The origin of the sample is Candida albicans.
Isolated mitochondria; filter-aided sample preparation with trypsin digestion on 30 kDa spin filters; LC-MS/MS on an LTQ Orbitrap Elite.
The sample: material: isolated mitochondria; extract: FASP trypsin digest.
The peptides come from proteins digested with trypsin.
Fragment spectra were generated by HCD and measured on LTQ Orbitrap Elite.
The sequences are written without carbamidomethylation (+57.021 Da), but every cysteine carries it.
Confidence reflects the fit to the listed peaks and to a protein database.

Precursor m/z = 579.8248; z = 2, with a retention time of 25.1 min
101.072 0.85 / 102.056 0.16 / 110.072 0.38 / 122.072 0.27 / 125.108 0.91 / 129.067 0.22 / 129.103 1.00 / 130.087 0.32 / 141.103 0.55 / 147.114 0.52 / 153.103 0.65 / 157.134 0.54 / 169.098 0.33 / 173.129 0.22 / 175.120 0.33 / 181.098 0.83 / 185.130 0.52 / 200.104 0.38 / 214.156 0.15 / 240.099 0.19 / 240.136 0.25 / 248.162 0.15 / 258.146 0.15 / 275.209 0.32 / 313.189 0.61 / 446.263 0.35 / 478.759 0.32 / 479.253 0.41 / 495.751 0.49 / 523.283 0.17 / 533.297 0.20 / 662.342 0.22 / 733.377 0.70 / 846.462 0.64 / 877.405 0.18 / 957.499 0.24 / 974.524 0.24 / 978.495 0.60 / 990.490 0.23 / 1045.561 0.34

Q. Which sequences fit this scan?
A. IAQLAEEEKK
Conf.: very high, 99%

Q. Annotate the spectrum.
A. 147.114 y1 | 275.209 y2 | 533.297 y4 | 662.342 y5 | 733.377 y6 | 846.462 y7 | 974.524 y8 | 1045.561 y9 | 523.283 y9 2+ | 185.130 b2 | 313.189 b3 | 129.103 y1-H2O | 130.087 y1-NH3 | 957.499 y8-NH3 | 478.759 y8-H2O 2+ | 479.253 y8-NH3 2+ | 157.134 a2 | 101.072 immonium Q | 102.056 immonium E

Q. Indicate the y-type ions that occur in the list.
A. y1, y2, y4, y5, y6, y7, y8 and y9.

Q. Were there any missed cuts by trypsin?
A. After K9; 1 in total.